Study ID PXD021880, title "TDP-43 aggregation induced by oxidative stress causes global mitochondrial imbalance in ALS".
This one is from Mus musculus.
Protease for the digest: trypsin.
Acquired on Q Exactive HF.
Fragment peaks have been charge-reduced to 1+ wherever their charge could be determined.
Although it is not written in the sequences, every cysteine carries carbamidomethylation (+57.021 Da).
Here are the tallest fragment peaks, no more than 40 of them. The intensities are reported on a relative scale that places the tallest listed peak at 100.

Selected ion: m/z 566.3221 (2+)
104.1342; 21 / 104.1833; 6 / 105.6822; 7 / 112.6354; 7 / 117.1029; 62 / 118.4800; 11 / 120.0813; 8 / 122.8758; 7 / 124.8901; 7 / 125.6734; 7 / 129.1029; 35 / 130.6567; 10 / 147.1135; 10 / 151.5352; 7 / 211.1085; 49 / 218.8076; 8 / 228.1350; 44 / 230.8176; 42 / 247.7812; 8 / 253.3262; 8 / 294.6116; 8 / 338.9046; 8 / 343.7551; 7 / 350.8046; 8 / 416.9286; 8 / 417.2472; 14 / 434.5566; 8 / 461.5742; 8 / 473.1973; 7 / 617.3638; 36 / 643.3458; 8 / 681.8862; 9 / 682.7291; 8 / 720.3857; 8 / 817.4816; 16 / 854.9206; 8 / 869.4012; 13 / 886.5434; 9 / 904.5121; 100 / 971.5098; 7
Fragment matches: 147.1135 (y1 +K), 417.2472 (y4 +NGV), 617.3638 (y6 +TV), 817.4816 (y8 +TV), 904.5121 (y9 +S), 228.1350 (b2 +VQ), 129.1029 (y1-H2O), 211.1085 (b2-NH3)
Call: VQSTVTVNGVK, 99%
Modified residues: none | Elemental formula: C48H86N14O17 | Error: +0.1 ppm | Share of listed intensity explained: 46% | Cleavages seen: 5 of 10 | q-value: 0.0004 | Protein: Transmembrane protein 176B (Tmem176b, Q9R1Q6) | Position in protein: 2-12 | Protein's organism: Mus musculus | Precursor neutral mass: 1130.630 Da